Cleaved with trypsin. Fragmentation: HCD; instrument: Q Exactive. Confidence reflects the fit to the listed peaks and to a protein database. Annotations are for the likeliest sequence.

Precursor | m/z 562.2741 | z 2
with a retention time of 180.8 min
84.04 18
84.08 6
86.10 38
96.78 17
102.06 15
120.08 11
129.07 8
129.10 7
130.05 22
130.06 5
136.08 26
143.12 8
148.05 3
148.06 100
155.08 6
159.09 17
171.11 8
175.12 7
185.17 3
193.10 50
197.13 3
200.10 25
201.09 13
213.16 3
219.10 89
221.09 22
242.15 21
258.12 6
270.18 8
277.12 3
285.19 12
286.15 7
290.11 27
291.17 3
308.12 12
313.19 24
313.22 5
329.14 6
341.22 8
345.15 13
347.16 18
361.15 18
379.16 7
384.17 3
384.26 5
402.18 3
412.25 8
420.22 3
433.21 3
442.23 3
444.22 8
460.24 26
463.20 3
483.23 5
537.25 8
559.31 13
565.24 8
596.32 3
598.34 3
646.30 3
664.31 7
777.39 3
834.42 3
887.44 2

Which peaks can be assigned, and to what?
ion	m/z
imm. E-H2O	84.04
imm. L/I	86.10
imm. E	102.06
internal GA	129.07
y1-H2O	130.05
imm. Y	136.08
internal LG-CO	143.12
y1	148.06
imm. W	159.09
internal LG	171.11
internal VL-CO	185.17
a2	193.10
internal GAA	200.10
y2-H2O	201.09
internal VL	213.16
y2	219.10
b2	221.09
internal LGA	242.15
internal AW	258.12
internal VLG	270.18
internal WV	286.15
b3-H2O	290.11
b3	308.12
internal LGAA	313.19
y4-H2O	329.14
internal VLGA	341.22
internal SAW	345.15
y4	347.16
b4-H2O	361.15
b4	379.16
y5-H2O	442.23
internal SAWV	444.22
y5	460.24
a5	537.25
y6	559.31
b5	565.24
b6-H2O	646.30
b6	664.31
b7	777.39
b8	834.42
b9-H2O	887.44

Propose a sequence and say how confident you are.
1. GYSAWVLGAAE	very strong, 99%